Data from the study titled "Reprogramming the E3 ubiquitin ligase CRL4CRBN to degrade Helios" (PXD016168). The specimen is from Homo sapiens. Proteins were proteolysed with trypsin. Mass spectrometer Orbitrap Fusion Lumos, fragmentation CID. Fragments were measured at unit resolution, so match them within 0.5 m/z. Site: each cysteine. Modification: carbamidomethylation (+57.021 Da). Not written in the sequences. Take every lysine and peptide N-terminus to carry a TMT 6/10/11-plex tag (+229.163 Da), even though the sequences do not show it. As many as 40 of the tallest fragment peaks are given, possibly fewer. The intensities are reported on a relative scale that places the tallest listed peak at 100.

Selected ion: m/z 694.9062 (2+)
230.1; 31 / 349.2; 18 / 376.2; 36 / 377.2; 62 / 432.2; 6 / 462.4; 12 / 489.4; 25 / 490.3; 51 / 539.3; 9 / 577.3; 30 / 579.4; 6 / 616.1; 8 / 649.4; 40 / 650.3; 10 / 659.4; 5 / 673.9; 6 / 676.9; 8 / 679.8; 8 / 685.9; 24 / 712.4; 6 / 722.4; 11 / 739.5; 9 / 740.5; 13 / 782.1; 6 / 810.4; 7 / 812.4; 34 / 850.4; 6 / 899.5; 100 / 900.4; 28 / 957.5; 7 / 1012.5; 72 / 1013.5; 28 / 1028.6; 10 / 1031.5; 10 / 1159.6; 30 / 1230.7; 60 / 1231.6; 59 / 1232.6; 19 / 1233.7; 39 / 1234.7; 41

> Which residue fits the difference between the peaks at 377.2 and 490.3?
The match is leucine or isoleucine (L/I): gap 113.1, residue mass 113.1.

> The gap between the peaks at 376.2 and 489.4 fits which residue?
Peak-to-peak difference 113.2; matches leucine or isoleucine (L/I), residue mass 113.1.

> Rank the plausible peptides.
FISYCLK
Confidence: very strong

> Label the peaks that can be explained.
y5 (899.5); y6 (1012.5); b1 (377.2); b2 (490.3); y3 (649.4); y1 (376.2); y4 (812.4); b3 (577.3); y2 (489.4); p-H2O(2+) (685.9); a1 (349.2); b4 (740.5); a2 (462.4); b4-H2O (722.4); y3 13C (650.3); a4 (712.4)

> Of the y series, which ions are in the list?
y1, y2, y3, y4, y5 and y6.